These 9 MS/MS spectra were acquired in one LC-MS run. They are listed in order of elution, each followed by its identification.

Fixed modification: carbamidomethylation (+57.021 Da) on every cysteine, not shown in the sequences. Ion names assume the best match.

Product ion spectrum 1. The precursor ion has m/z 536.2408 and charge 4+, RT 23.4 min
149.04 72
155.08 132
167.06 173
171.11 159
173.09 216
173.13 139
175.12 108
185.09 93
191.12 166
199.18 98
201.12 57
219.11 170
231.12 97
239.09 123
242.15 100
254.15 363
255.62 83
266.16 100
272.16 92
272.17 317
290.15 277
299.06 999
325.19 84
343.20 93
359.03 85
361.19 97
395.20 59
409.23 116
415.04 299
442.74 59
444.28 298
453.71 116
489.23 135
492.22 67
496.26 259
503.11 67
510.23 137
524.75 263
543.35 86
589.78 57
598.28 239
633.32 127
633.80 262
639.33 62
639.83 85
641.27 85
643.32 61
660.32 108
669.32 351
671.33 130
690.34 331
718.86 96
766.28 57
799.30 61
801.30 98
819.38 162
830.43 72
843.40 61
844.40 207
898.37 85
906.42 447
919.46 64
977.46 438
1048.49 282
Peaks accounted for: 255.62 is b4++, 266.16 is b2, 395.20 is b3, 444.28 is y4, 492.22 is b4-H2O, 510.23 is b4, 543.35 is y5, 639.33 is y12-CH4SO++, 639.83 is y12-CH4SO++ M+1, 641.27 is b5, 671.33 is y12++, 801.30 is b6, 919.46 is y8
Top candidate: KHEDMCPSTHNM[Oxidation]DVPSIK [90%]
Mass error: +0.0 ppm; Bonds covered: 8 of 17; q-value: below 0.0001

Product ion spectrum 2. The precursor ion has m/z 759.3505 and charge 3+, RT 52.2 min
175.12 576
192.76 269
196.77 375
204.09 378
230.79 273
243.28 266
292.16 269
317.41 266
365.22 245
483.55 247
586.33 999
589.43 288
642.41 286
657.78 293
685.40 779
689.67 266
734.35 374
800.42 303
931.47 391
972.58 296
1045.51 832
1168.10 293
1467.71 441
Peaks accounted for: 175.12 is y1, 292.16 is b2, 586.33 is y5, 685.40 is y6, 734.35 is y13++, 800.42 is y7, 931.47 is y8, 1045.51 is y9, 1467.71 is y13
Top candidate: KYEDICPSTHNMDVPNVTR [90%]
Mass error: -2.8 ppm; Bonds covered: 8 of 18; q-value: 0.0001

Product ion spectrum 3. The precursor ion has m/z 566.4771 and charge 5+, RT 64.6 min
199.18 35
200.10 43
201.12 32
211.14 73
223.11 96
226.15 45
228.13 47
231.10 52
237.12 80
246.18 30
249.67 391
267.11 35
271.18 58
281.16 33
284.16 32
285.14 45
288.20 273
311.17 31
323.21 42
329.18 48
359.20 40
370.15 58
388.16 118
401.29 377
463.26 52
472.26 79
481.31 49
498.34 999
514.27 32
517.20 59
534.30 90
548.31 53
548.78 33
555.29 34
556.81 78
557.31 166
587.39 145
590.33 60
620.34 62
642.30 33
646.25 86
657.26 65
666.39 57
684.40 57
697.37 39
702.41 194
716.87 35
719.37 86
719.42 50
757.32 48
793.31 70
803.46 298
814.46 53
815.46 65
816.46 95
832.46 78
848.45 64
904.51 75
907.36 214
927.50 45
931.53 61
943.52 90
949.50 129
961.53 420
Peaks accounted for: 201.12 is int. VT, 211.14 is int. PL, 223.11 is a2, 226.15 is int. PK, 249.67 is y4++, 267.11 is int. HE, 271.18 is y2-NH3, 288.20 is y2, 323.21 is int. PPK, 370.15 is b3-H2O, 388.16 is b3, 401.29 is y3, 481.31 is y4-NH3, 498.34 is y4, 517.20 is b4, 646.25 is b5, 666.39 is y6-H2O, 684.40 is y6, 793.31 is b6, 907.36 is b7
Top candidate: SYHEEFNPPKEPMKDDVTGEPLIR [90%]
Mass error: +0.1 ppm; Bonds covered: 9 of 23; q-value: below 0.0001
Probable co-eluting peptide: GLGTTDSVLIR, 2+, precursor 566.32. Ions: 228.13 is b3, 329.18 is b4, 587.39 is y5, 702.41 is y6, 803.46 is y7, 904.51 is y8, 961.53 is y9

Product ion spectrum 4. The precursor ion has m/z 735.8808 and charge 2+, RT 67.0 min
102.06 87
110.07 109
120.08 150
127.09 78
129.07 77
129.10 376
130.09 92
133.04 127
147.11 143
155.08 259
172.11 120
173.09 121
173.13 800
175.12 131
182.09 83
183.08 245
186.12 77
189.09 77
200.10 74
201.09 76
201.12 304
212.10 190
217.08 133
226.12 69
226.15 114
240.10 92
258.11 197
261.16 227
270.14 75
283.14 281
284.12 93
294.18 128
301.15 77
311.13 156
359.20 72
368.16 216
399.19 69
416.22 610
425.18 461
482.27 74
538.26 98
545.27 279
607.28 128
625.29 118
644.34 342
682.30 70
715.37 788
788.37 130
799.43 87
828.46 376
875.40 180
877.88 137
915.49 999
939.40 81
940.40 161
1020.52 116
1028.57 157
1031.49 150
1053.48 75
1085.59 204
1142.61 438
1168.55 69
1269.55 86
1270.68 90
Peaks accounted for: 102.06 is a1, 127.09 is int. GP-CO, 129.07 is int. AG, 155.08 is int. GP, 173.09 is a2, 173.13 is int. LS-CO, 175.12 is y1, 183.08 is b2-H2O, 200.10 is int. AGA, 201.09 is b2, 201.12 is int. LS, 240.10 is b3-H2O, 258.11 is b3, 284.12 is int. EGP, 311.13 is b4-H2O, 359.20 is y3, 368.16 is b5-H2O, 416.22 is y4, 425.18 is b6-H2O, 538.26 is b7-H2O, 545.27 is y5, 625.29 is b8-H2O, 644.34 is y6, 715.37 is y7, 828.46 is y8, 915.49 is y9, 1028.57 is y10, 1085.59 is y11, 1142.61 is y12, 1270.68 is y14
Top candidate: EAGAGGLSIAVEGPSR [99%]
Mass error: -0.3 ppm; Bonds covered: 13 of 15; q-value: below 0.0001
Probable co-eluting peptide: TSGKPVAASLCIGPEGDMHGVSPGECAVR, 4+, precursor 735.60. Ions: 189.09 is b2, 788.37 is y7, 799.43 is b9, 875.40 is y8, 1031.49 is y10, 1168.55 is y11

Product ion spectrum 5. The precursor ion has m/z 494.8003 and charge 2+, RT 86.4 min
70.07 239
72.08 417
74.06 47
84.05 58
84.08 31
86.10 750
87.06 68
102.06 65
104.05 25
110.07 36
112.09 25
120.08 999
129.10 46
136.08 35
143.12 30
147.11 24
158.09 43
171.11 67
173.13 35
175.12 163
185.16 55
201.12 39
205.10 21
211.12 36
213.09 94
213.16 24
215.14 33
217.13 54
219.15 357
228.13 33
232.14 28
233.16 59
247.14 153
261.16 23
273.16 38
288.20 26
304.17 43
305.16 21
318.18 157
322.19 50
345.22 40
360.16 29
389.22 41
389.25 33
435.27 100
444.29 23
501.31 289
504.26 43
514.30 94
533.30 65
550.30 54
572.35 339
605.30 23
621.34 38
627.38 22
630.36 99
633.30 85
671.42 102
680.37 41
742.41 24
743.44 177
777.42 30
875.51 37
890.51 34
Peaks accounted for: 72.08 is imm V, 86.10 is imm L/I, 112.09 is imm R-NH3, 120.08 is imm F, 143.12 is a2, 158.09 is y1-NH3, 171.11 is b2, 175.12 is y1, 185.16 is int. VI-CO, 205.10 is int. GF, 213.16 is int. VI, 219.15 is int. FV-CO, 228.13 is int. VAG, 232.14 is y2, 247.14 is int. FV, 304.17 is int. GFV, 318.18 is b3, 345.22 is y3, 444.29 is y4, 501.31 is y5, 572.35 is y6, 671.42 is y7, 875.51 is y9
Top candidate: LGFVAGVIGR [99%]
Mass error: -0.5 ppm; Bonds covered: 9 of 9; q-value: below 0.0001
Probable co-eluting peptide: ARFEELNADLFR, 3+, precursor 494.26. Ions: 322.19 is y2, 435.27 is y3, 504.26 is b4, 550.30 is y4, 621.34 is y5, 633.30 is b5

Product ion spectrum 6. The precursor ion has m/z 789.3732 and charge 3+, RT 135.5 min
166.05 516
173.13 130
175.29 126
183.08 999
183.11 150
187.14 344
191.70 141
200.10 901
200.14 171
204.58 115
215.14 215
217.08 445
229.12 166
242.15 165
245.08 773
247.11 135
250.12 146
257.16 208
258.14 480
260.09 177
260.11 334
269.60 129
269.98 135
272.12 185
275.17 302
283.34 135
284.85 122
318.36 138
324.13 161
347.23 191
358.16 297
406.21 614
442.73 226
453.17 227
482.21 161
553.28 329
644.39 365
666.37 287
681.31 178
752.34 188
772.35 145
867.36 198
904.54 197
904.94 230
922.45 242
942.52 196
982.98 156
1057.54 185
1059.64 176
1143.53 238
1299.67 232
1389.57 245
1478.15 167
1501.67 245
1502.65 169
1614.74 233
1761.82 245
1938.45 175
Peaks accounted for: 183.08 is b2-NH3, 200.10 is b2, 257.16 is y2-H2O, 258.14 is y2-NH3, 260.09 is int. SDG, 272.12 is int. DGV, 275.17 is y2, 324.13 is int. GEH, 358.16 is int. EID, 406.21 is y3, 453.17 is int. GEHE, 553.28 is y4, 666.37 is y5, 904.94 is y14++, 942.52 is y7, 982.98 is y16++, 1057.54 is y8, 1299.67 is y10
Top candidate: AQSDGVWGEHEIDYILFMQK [99%]
Mass error: -3.0 ppm; Bonds covered: 10 of 19; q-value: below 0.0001

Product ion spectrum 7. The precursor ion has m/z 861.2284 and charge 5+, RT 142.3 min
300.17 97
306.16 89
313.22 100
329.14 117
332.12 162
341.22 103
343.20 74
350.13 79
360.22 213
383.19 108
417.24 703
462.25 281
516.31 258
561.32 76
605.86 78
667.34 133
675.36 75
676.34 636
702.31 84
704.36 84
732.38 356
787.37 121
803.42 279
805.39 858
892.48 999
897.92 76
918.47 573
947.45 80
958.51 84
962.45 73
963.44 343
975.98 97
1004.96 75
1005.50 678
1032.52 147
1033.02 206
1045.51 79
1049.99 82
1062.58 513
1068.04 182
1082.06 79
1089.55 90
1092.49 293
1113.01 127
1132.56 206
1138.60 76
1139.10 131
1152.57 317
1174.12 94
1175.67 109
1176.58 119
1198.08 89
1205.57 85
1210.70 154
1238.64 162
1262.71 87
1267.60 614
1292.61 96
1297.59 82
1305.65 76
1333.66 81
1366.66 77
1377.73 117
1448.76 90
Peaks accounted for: 313.22 is a4, 329.14 is int. GGVD, 332.12 is int. DFS-H2O, 341.22 is b4, 343.20 is y3-NH3, 350.13 is int. DFS, 360.22 is y3, 417.24 is y4, 516.31 is y5, 676.34 is y6, 704.36 is b7, 787.37 is y7-H2O, 805.39 is y7, 918.47 is y8, 1004.96 is y19-H2O++, 1005.50 is y9, 1032.52 is b19++, 1033.02 is b19++ M+1, 1082.06 is b20++, 1138.60 is b21++, 1139.10 is b21++ M+1, 1152.57 is y10, 1174.12 is b22++, 1238.64 is b23++, 1267.60 is y11, 1366.66 is y12
Top candidate: VLGATDFVNPKDHDKPISEVLAEMTNGGVDFSLECVGNVK [90%]
Mass error: +1.7 ppm; Bonds covered: 17 of 39; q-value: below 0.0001

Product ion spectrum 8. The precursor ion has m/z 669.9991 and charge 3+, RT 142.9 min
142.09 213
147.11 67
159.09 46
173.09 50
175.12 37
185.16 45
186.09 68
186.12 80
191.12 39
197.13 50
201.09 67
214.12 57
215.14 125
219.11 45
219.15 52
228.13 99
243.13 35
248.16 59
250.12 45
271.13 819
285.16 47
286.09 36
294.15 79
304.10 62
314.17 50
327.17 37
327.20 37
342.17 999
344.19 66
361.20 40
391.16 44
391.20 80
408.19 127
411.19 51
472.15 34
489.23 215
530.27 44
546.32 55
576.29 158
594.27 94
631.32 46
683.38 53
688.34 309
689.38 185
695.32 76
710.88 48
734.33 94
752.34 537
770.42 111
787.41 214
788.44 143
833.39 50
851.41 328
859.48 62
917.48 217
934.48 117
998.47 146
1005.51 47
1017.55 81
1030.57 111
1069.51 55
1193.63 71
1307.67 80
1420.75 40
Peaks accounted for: 147.11 is y1, 248.16 is y2, 286.09 is b3-H2O, 304.10 is b3, 472.15 is b5-NH3, 546.32 is y5, 683.38 is y6, 710.88 is y12++, 770.42 is y7, 917.48 is y8, 1030.57 is y9, 1193.63 is y10, 1307.67 is y11, 1420.75 is y12
Top candidate: GDMANVLNYIFSHAQVTK [90%]
Mass error: -6.4 ppm; Bonds covered: 11 of 17; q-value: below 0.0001

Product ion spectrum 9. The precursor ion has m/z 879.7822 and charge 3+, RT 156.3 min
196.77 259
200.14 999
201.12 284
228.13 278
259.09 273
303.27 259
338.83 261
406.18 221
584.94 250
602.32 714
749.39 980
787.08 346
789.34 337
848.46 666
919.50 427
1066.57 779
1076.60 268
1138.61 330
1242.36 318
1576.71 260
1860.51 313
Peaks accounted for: 200.14 is a2, 228.13 is b2, 259.09 is int. EE, 602.32 is y5, 749.39 is y6, 848.46 is y7, 919.50 is y8, 1066.57 is y9
Top candidate: NLPDFVSNELLEEAFAVFGQIER [90%]
Mass error: +4.8 ppm; Bonds covered: 6 of 22; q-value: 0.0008

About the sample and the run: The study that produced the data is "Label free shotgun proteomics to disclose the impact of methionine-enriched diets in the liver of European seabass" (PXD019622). The sample was taken from Dicentrarchus labrax. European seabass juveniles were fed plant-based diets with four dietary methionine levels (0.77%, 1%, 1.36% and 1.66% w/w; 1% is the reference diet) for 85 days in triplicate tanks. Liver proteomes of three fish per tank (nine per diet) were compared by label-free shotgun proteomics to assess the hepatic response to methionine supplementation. Sample details: material: liver; time: 85 days of feeding. Digestion protease: trypsin. The experiment used Q Exactive as its mass spectrometer.